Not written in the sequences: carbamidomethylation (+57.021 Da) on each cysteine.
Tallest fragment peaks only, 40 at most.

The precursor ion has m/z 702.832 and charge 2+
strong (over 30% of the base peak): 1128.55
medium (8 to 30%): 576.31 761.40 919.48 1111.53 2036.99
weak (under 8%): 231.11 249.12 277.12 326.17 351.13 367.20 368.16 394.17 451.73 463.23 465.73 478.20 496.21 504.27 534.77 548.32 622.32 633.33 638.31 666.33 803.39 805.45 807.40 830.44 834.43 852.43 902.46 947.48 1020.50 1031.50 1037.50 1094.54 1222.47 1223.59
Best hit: EFPEVHLGQWY (prob. 0.99)
PTMs: none
Matched intensity: 66%
Cleavages seen: 10 of 10
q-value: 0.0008
From protein: Apolipoprotein M (APOM, O95445)
Taxon: Homo sapiens
Measured neutral mass: 1403.649 Da
Termini: one end was not made by the enzyme
Residues the ladder does not order: none
Fragment matches:
249.12  a2
277.12  b2
368.16  y2
451.73  y7++
463.23  PEVH internal
496.21  y3
576.31  PEVHL internal
633.33  PEVHLG internal
638.31  y10++
666.33  y5
803.39  y6
834.43  b7-H2O
852.43  b7
902.46  y7
1031.50  y8
1037.50  b9
1111.53  y9-NH3
1128.55  y9
1223.59  b10

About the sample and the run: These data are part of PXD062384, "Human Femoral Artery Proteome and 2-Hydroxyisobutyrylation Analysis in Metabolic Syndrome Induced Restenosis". The sample material stems from Homo sapiens. Proteolytic enzyme: trypsin. Acquisition was done on timsTOF Pro. These are deconvoluted peaks, so an ion of higher charge, the precursor included, can appear at its 1+ m/z.